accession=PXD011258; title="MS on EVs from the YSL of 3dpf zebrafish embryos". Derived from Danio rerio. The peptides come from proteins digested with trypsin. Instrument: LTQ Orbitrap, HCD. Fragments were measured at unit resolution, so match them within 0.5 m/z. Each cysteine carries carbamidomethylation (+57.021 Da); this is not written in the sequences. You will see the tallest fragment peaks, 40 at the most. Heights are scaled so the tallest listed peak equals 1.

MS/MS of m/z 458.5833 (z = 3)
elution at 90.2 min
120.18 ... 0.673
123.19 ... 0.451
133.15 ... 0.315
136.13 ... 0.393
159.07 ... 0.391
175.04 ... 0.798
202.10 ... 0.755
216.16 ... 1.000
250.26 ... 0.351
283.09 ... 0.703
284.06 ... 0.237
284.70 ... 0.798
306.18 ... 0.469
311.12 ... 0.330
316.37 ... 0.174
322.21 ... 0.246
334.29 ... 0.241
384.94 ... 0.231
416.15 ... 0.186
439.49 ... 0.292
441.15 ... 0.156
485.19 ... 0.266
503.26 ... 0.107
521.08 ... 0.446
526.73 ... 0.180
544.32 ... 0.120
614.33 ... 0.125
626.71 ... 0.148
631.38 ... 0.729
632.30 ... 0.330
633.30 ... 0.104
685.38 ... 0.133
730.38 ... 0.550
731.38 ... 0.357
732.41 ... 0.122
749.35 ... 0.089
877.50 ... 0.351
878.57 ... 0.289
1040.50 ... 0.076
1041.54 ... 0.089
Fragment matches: 120.18 imm(F), 136.13 imm(Y), 159.07 imm(W), 306.18 a2+, 316.37 y5++, 334.29 b2+, 416.15 y3+ or b6++, 439.49 y7++, 521.08 y8++, 544.32 y4+, 631.38 y5+, 632.30 y5+ isotope, 730.38 y6+, 877.50 y7+, 1040.50 y8+
Plausible peptides:
* FWYFVSQLRK, probability 0.99
PTMs: none | Chemical formula: C69H96N16O14 | Theoretical neutral mass: 1372.7292 Da | Error: -0.8 ppm | Bonds covered: 5 of 9 | Protein: Large ribosomal subunit protein eL20 (rpl18a, Q7ZWJ4) | Residues: 44-53 | Observed mass: 1372.728 Da | Order taken from the database: F1-W2, Q7-K10